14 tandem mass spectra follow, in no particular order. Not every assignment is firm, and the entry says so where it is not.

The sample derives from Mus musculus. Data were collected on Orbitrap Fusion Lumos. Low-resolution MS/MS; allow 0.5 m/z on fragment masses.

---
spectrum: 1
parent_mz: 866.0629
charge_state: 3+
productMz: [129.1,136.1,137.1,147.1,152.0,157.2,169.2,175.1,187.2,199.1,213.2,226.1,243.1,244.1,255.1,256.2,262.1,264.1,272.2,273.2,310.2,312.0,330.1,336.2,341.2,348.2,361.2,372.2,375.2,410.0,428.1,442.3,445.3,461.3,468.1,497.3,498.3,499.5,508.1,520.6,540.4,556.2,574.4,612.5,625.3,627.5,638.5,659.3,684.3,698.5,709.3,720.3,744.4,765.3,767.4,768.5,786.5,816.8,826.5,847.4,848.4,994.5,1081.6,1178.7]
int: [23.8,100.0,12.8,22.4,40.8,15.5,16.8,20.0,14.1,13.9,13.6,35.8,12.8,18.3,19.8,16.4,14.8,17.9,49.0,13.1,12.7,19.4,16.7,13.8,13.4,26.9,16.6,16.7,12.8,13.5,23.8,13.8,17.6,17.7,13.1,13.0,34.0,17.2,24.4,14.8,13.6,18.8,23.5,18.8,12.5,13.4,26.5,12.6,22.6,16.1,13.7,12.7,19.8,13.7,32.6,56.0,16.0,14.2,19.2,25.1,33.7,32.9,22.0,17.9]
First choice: unknown

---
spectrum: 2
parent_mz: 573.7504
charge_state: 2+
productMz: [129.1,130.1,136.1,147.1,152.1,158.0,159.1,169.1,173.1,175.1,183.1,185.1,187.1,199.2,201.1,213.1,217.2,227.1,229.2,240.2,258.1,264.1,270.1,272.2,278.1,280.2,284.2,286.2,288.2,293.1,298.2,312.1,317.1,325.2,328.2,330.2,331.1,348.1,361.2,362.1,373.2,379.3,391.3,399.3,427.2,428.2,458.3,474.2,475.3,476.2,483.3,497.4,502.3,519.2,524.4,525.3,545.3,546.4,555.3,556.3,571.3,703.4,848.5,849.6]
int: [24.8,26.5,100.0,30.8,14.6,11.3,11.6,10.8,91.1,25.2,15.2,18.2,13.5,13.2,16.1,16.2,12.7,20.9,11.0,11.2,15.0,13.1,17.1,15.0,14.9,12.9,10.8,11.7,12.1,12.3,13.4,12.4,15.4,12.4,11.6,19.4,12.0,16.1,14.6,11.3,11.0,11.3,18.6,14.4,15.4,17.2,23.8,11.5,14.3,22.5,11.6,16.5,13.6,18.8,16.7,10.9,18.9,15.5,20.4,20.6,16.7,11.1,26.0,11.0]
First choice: SIS[+79.9663]MEQLMK
Est. probability: 90%
Other contenders: S[+79.9663]ISMEQLMK (confidence 10%)
The peaks do not settle the modification site.
Peak labels, assuming the first:
| m/z | ion |
|---|---|
| 129.1 | y1-H2O |
| 130.1 | y1-NH3 |
| 147.1 | y1 |
| 173.1 | a2 |
| 183.1 | b2-H2O |
| 201.1 | b2 |
| 270.1 | b3-H3PO4 |
| 278.1 | y2 |
| 373.2 | y3-H2O |
| 391.3 | y3 |
| 519.2 | y4 |
| 848.5 | y7-H3PO4 |
| 849.6 | y7-H3PO4 isotope |

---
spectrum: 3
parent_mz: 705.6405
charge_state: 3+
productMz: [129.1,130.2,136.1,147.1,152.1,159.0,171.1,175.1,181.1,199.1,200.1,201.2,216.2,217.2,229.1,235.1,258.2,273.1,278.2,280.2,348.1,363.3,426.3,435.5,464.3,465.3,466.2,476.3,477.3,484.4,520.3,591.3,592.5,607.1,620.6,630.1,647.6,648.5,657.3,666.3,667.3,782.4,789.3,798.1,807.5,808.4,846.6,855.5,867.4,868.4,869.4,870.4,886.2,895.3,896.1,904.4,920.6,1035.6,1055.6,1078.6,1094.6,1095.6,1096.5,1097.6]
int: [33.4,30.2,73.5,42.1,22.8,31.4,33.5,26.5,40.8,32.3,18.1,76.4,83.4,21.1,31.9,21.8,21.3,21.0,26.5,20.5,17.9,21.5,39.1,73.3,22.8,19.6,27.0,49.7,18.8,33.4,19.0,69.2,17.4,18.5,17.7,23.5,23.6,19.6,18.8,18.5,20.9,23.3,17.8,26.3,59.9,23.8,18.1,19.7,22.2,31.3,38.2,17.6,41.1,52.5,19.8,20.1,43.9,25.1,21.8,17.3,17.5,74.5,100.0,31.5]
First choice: VEPPHSS[+79.9663]HEDLTDDLSTR
Est. probability: 65%
Other contenders: VEPPHS[+79.9663]SHEDLTDDLSTR (confidence 35%)
The peaks do not settle the modification site.
Peak labels, assuming the first:
| m/z | ion |
|---|---|
| 175.1 | y1 |
| 201.2 | a2 |
| 229.1 | b2 |
| 258.2 | y2-H2O |
| 363.3 | y3 |
| 476.3 | y4 |
| 477.3 | y4 isotope |
| 591.3 | y5 |
| 798.1 | y14-H3PO4++ |
| 807.5 | y7 |
| 808.4 | y7 isotope |
| 846.6 | y15-H3PO4++ or y14++ |
| 895.3 | y15++ or y16-H3PO4++ |
| 920.6 | y8 or b16++ |
| 1035.6 | y9 |

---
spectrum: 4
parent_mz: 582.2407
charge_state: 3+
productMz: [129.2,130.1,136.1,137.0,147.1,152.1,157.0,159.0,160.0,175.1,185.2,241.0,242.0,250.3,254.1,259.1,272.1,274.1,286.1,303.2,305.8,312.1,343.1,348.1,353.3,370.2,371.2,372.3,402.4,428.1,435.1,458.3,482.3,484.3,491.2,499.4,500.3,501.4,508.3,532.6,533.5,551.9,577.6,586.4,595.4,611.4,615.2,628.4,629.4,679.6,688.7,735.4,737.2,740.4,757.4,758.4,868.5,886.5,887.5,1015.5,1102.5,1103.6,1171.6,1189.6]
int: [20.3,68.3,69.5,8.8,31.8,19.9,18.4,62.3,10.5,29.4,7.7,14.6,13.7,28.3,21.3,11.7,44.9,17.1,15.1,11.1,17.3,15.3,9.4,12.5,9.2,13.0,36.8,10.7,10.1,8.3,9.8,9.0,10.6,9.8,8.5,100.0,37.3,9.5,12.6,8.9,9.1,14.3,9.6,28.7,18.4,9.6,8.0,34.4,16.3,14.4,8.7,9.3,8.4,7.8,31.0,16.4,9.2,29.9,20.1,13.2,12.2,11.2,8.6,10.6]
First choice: SS[+79.9663]DWSSEEEEPVRK
Est. probability: 60%
Other contenders: S[+79.9663]SDWSSEEEEPVRK (confidence 30%); SSDWS[+79.9663]SEEEEPVRK (confidence 5%)
The peaks do not settle the modification site.
Peak labels, assuming the first:
| m/z | ion |
|---|---|
| 130.1 | y1-NH3 |
| 147.1 | y1 |
| 157.0 | b2-H3PO4 |
| 159.0 | imm W |
| 250.3 | y4++ |
| 272.1 | b3-H3PO4 |
| 303.2 | y2 |
| 370.2 | b3 |
| 402.4 | y3 |
| 458.3 | b4-H3PO4 |
| 482.3 | y4-NH3 |
| 499.4 | y4 |
| 500.3 | y4 isotope |
| 508.3 | y8++ |
| 551.9 | y9++ |
| 586.4 | y10-H2O++ |
| 595.4 | y10++ |
| 611.4 | y5-NH3 |
| 628.4 | y5 |
| 629.4 | y5 isotope |
| 688.7 | y11++ |
| 740.4 | y6-NH3 |
| 757.4 | y6 |
| 758.4 | y6 isotope |
| 868.5 | y7-H2O |
| 886.5 | y7 |
| 887.5 | y7 isotope |
| 1015.5 | y8 |
| 1102.5 | y9 |
| 1171.6 | y10-H2O |
| 1189.6 | y10 |

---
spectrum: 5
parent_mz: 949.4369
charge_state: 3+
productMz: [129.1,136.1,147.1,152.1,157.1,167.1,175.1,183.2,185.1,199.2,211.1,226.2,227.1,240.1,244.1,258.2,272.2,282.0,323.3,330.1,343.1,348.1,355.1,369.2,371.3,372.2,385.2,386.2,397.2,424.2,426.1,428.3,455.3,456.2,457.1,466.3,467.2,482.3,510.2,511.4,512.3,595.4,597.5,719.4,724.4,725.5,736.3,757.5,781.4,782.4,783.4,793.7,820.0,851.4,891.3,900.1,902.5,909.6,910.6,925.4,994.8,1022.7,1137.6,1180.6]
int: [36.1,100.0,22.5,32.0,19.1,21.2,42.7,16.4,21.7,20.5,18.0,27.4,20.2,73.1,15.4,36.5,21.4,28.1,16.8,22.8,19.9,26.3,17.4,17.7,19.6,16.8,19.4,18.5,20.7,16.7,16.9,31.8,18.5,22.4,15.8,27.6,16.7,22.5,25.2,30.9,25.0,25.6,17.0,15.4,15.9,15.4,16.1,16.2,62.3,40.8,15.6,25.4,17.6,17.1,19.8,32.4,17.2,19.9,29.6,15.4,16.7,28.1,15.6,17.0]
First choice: unknown

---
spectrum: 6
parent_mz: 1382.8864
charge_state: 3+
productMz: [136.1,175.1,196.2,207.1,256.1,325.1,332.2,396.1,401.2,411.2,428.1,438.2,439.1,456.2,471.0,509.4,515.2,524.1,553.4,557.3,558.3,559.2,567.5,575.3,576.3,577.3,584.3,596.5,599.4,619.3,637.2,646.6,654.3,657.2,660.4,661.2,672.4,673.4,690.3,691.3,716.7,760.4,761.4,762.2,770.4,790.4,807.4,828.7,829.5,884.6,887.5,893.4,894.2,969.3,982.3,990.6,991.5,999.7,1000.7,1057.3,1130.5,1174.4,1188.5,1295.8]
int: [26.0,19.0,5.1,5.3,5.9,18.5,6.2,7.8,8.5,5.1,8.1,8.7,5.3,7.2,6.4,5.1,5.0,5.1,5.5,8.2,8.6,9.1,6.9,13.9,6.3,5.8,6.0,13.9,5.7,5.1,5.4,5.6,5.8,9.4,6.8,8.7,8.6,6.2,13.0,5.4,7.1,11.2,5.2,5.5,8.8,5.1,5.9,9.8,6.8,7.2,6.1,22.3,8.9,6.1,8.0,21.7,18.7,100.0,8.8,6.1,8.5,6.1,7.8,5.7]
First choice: no confident match

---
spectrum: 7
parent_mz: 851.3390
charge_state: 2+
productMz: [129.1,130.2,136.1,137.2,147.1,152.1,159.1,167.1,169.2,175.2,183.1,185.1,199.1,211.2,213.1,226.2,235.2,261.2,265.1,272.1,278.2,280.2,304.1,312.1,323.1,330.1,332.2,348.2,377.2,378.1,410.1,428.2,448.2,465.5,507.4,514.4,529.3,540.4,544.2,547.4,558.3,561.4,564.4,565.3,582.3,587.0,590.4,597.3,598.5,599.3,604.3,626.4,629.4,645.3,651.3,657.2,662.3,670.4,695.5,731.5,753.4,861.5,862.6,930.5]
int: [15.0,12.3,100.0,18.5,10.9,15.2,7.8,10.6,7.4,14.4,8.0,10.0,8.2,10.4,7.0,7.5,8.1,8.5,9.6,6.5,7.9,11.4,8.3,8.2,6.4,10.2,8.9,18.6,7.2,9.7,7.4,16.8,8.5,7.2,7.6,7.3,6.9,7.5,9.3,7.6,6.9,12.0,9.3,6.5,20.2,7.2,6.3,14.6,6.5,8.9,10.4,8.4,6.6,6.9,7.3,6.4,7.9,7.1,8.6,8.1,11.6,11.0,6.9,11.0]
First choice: LPS[+79.9663]PTS[+79.9663]PLS[+79.9663]PHSNK
Est. probability: 65%
Other contenders: LPS[+79.9663]PT[+79.9663]SPLS[+79.9663]PHSNK (confidence 25%)
The peaks do not settle the modification site.
Peak labels, assuming the first:
| m/z | ion |
|---|---|
| 129.1 | y1-H2O |
| 147.1 | y1 |
| 183.1 | a2 |
| 211.2 | b2 |
| 261.2 | y2 |
| 280.2 | b3-H3PO4 |
| 348.2 | y3 |
| 377.2 | b4-H3PO4 |
| 378.1 | b3 |
| 558.3 | b5-H2O |
| 582.3 | y5 |
| 645.3 | b6-H3PO4 |
| 651.3 | y6-H3PO4 |
| 861.5 | y8-H3PO4 |
| 862.6 | y8-H3PO4 isotope |

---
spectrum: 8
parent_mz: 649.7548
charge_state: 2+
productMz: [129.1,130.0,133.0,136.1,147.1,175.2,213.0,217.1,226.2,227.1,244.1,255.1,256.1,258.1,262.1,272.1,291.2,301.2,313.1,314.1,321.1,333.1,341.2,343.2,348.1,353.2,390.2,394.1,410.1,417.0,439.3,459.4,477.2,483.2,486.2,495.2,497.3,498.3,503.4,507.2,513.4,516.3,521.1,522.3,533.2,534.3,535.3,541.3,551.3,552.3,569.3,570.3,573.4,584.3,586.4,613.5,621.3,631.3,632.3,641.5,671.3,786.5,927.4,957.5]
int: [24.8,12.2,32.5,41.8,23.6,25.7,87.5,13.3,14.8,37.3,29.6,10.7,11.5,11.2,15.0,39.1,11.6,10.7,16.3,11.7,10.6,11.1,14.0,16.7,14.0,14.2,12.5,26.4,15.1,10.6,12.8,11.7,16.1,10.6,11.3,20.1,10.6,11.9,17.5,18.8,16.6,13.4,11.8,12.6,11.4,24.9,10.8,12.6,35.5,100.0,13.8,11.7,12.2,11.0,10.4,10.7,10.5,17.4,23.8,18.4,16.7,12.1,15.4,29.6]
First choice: DQGNDSAS[+79.9663]TAPR
Est. probability: 60%
Other contenders: DQGNDSAST[+79.9663]APR (confidence 35%)
The peaks do not settle the modification site.
Peak labels, assuming the first:
| m/z | ion |
|---|---|
| 175.2 | y1 |
| 226.2 | b2-H2O |
| 227.1 | b2-NH3 |
| 244.1 | b2 |
| 255.1 | y2-NH3 |
| 272.1 | y2 |
| 301.2 | b3 |
| 343.2 | y3 |
| 513.4 | y5-H3PO4 |
| 584.3 | y6-H3PO4 |
| 671.3 | y7-H3PO4 |
| 786.5 | y8-H3PO4 |
| 957.5 | y10-H3PO4 |

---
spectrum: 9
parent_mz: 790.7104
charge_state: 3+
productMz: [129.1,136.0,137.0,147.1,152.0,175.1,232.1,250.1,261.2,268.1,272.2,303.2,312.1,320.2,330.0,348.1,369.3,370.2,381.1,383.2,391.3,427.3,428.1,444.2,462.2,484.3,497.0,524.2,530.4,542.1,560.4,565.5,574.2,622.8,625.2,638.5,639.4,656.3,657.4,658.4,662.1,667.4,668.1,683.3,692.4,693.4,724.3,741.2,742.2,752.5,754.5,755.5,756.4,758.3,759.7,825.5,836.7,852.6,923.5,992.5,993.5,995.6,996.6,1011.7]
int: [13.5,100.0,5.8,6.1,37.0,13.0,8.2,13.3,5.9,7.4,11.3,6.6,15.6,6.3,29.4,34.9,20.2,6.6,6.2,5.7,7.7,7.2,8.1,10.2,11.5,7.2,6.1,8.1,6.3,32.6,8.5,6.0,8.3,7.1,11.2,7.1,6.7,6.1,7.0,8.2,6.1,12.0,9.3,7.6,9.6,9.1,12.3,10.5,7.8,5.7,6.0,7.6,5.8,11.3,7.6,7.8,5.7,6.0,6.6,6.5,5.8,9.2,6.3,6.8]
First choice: no peptide assigned

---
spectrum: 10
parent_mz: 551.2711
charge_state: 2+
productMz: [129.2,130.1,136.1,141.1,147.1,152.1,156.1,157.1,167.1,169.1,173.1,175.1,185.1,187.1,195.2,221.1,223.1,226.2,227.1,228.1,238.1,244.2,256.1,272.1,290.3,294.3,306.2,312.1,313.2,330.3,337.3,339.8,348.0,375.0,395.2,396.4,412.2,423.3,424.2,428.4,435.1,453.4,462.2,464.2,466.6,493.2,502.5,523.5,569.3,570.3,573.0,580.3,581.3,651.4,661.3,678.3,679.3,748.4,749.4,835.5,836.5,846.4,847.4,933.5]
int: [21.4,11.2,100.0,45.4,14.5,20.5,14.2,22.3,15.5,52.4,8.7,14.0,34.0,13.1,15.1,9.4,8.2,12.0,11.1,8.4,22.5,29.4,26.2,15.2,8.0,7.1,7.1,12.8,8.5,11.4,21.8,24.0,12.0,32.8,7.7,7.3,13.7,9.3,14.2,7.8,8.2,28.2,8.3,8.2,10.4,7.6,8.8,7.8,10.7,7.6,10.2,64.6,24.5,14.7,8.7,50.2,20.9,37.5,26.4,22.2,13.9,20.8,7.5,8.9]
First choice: APSPAPAVS[+79.9663]PK
Est. probability: 99%
Peak labels:
| m/z | ion |
|---|---|
| 129.2 | y1-H2O |
| 141.1 | a2 |
| 147.1 | y1 |
| 169.1 | b2 |
| 226.2 | y2-H2O |
| 238.1 | b3-H2O |
| 244.2 | y2 |
| 256.1 | b3 |
| 339.8 | y6++ |
| 375.0 | y8-H3PO4++ or y7++ |
| 412.2 | y4-H3PO4 |
| 424.2 | b5 |
| 502.5 | p-H3PO4++ |
| 580.3 | y6-H3PO4 |
| 581.3 | y5 |
| 651.4 | y7-H3PO4 |
| 661.3 | y6-NH3 |
| 678.3 | y6 |
| 679.3 | y6 isotope |
| 748.4 | y8-H3PO4 |
| 835.5 | y9-H3PO4 |
| 836.5 | y9-H3PO4 isotope |
| 846.4 | y8 |
| 847.4 | y8 isotope |
| 933.5 | y9 |

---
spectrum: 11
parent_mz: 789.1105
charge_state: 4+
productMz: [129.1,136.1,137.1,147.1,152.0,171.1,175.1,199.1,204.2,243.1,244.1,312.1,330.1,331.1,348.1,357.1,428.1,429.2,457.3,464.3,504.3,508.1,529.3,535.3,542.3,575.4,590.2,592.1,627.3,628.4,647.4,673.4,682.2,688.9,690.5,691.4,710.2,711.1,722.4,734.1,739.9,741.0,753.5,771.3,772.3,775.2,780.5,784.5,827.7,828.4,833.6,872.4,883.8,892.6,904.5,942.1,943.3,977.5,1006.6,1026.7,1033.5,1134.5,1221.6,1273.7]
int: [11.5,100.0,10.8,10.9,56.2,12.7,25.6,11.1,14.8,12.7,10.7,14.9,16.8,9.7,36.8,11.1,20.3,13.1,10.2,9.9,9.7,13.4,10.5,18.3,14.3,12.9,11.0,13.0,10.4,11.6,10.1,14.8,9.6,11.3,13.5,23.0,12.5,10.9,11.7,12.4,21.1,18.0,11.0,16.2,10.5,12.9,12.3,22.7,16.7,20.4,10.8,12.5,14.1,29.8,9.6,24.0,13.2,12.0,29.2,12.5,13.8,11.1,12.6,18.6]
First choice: not identified

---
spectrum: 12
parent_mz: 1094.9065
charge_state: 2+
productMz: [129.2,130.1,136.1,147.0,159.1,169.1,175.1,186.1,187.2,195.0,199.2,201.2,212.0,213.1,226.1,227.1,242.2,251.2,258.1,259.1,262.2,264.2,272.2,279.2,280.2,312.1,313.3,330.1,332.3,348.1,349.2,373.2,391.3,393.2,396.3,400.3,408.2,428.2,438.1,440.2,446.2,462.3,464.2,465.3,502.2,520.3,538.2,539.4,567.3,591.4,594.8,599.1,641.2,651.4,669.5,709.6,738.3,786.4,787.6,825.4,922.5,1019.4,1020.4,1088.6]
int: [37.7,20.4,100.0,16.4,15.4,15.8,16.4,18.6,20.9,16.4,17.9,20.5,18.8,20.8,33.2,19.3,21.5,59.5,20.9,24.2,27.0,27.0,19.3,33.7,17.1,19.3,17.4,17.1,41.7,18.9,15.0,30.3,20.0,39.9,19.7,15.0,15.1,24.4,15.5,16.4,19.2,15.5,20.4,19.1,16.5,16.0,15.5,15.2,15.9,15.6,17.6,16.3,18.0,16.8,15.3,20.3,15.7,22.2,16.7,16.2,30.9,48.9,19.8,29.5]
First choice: DYNAS[+79.9663]ASTIS[+79.9663]PPSSMEEDK
Est. probability: 30%
Other contenders: DYNASAS[+79.9663]TIS[+79.9663]PPSSMEEDK (confidence 25%); DYNASAST[+79.9663]IS[+79.9663]PPSSMEEDK (confidence 15%); DYNASAS[+79.9663]T[+79.9663]ISPPSSMEEDK (confidence 10%); none of these (confidence 20%)
The peaks do not settle the modification site.
Peak labels, assuming the first:
| m/z | ion |
|---|---|
| 129.2 | y1-H2O |
| 136.1 | imm Y |
| 147.0 | y1 |
| 251.2 | a2 |
| 262.2 | y2 |
| 279.2 | b2 |
| 373.2 | y3-H2O |
| 391.3 | y3 |
| 393.2 | b3 |
| 446.2 | b4-H2O |
| 464.2 | b4 |
| 520.3 | y4 |
| 651.4 | y5 |
| 738.3 | y6 |
| 825.4 | y7 |
| 922.5 | y8 |
| 1019.4 | y9 |
| 1020.4 | y9 isotope |
| 1088.6 | y10-H3PO4 |

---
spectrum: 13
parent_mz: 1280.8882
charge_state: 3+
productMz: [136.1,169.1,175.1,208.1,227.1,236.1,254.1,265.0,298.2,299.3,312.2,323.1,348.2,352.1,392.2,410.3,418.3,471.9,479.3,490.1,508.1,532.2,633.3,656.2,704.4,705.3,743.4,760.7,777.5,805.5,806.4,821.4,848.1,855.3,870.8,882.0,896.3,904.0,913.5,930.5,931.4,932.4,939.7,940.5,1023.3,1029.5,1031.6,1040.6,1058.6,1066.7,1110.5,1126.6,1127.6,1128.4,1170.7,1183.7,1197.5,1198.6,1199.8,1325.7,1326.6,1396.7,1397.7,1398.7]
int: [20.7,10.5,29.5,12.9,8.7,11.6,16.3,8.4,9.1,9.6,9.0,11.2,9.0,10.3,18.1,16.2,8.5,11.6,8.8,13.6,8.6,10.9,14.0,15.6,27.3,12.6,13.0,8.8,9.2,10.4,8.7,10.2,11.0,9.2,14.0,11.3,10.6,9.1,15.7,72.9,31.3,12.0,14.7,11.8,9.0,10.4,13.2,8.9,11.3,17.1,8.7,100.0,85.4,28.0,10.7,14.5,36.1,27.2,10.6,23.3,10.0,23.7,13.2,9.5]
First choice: unknown

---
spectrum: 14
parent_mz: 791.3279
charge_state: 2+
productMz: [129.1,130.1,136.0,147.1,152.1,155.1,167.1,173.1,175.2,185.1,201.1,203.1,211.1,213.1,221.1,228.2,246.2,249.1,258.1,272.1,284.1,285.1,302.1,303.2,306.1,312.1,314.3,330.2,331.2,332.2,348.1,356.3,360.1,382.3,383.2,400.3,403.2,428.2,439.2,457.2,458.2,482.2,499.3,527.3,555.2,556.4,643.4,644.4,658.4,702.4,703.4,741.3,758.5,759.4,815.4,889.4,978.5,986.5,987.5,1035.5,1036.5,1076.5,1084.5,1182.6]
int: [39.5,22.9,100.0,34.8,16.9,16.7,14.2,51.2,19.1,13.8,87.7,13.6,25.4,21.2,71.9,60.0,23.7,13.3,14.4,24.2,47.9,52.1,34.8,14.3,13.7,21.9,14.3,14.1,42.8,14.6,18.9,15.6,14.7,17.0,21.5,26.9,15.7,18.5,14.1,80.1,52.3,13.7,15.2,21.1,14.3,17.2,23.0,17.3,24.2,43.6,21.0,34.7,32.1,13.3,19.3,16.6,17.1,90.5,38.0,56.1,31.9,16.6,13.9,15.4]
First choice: AETFGGYDSVGS[+79.9663]PSK
Est. probability: 98%
Peak labels:
| m/z | ion |
|---|---|
| 129.1 | y1-H2O |
| 136.0 | imm Y |
| 147.1 | y1 |
| 173.1 | a2 |
| 201.1 | b2 |
| 284.1 | b3-H2O |
| 302.1 | b3 |
| 314.3 | y3-NH3 |
| 331.2 | y3 |
| 400.3 | y4-H3PO4 |
| 457.2 | y5-H3PO4 |
| 555.2 | y5 |
| 556.4 | y6-H3PO4 |
| 643.4 | y7-H3PO4 |
| 741.3 | y7 |
| 758.5 | y8-H3PO4 |
| 759.4 | y8-H3PO4 isotope |
| 978.5 | y10-H3PO4 |
| 1035.5 | y11-H3PO4 |
| 1036.5 | y11-H3PO4 isotope |
| 1076.5 | y10 |
| 1084.5 | b11 |
| 1182.6 | y12-H3PO4 |